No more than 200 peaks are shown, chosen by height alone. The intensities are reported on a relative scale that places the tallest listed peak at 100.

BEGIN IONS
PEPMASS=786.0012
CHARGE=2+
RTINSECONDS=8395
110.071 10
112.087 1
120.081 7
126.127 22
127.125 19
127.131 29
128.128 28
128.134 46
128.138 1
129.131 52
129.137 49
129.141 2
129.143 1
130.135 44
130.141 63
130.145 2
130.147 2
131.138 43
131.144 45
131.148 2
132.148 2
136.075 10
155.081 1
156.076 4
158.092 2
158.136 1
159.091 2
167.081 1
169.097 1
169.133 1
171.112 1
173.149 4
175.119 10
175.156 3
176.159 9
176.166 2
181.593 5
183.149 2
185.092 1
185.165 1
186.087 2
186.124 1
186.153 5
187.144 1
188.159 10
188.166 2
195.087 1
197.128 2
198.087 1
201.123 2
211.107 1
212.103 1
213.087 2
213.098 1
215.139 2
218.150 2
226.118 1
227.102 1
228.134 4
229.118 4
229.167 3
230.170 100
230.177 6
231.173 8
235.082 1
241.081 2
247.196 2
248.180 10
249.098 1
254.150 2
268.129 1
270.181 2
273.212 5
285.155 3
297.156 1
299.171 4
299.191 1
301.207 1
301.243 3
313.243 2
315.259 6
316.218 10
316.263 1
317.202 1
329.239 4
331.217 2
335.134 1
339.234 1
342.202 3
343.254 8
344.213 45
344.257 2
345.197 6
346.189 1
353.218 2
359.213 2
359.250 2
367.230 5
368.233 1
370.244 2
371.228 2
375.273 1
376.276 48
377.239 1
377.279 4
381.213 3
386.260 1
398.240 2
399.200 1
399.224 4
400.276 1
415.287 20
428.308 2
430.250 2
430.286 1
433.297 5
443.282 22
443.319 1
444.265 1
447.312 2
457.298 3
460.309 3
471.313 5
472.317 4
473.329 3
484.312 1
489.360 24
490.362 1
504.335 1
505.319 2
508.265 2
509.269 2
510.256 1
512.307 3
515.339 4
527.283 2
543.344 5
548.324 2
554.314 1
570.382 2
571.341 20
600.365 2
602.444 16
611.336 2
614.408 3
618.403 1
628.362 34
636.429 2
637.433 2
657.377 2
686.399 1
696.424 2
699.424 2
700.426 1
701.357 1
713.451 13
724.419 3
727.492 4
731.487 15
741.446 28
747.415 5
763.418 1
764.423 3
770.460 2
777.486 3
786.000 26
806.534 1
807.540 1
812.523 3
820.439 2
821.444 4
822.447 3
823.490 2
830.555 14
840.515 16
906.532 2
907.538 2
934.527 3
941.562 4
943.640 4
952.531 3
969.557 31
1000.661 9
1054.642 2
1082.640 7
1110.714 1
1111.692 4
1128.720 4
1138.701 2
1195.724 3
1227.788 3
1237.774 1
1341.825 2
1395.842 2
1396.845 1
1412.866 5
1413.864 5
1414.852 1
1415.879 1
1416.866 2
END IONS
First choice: [TMT6plex]-NVQGIVEILK[TMT6plex] (99%)
Modifications: a TMT 6/10/11-plex tag on the N-terminus and a TMT 6/10/11-plex tag on K10 | Elemental formula: C66[13C]8H129N15[15N]2O19 | Explained intensity: 76% | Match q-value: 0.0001
Peak labels: 126.13 (reporter ion), 127.13 (reporter ion), 127.13 (reporter ion), 128.13 (reporter ion), 128.13 (reporter ion), 128.14 (reporter ion), 129.13 (reporter ion), 129.14 (reporter ion), 129.14 (reporter ion), 129.14 (reporter ion), 130.14 (reporter ion), 130.14 (reporter ion), 130.15 (reporter ion), 130.15 (reporter ion), 131.14 (reporter ion), 131.14 (reporter ion), 131.15 (reporter ion), 132.15 (reporter ion isotope), 158.09 (int(QG-CO)), 171.11 (int(GI)), 186.09 (int(QG)), 201.12 (int(VE-CO)), 211.11 (int(VE-H2O)), 228.13 (int(VQ)), 229.12 (int(VE)), 230.17 (tag ion), 231.17 (tag ion isotope), 270.18 (int(GIV)), 285.16 (int(VQG)), 299.17 (int(QGI)), 316.22 (a1), 342.20 (int(IVE)), 344.21 (b1), 359.25 (y1-NH3), 376.28 (y1), 377.28 (y1 isotope), 398.24 (int(VQGI)), 399.22 (int(GIVE)), 415.29 (a2), 443.28 (b2), 489.36 (y2), 490.36 (y2 isotope), 543.34 (a3), 554.31 (b3-NH3), 571.34 (b3), 600.37 (a4), 602.44 (y3), 611.34 (b4-NH3), 628.36 (b4), 713.45 (a5), 724.42 (b5-NH3), 731.49 (y4), 741.45 (b5), 777.49 (precursor-NH3++), 786.00 (precursor++), 812.52 (a6), 823.49 (b6-NH3), 830.56 (y5), 840.52 (b6), 941.56 (a7), 943.64 (y6), 952.53 (b7-NH3), 969.56 (b7), 1000.66 (y7), 1054.64 (a8), 1082.64 (b8), 1110.71 (y8-H2O), 1111.69 (y8-NH3), 1128.72 (y8), 1195.72 (b9), 1227.79 (y9)

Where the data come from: The sample derives from Sus scrofa domesticus. The study compares lung proteomes of control pigs and pigs that breathed hydrogen sulfide, using this as a test case for MS2, SPS-MS3 and real-time-search MS3 acquisition of TMT-labelled peptides. All conditions are pooled in one TMT 11-plex, so each run holds a mix of control and H2S samples and differs only in acquisition method. Sample conditions: material: lung tissue; tmt mix: control and hydrogen sulfide inhalation lung samples; fraction: fraction 4. Digested with trypsin. The fragmentation method was HCD, and the measurements were made on Orbitrap Fusion Lumos.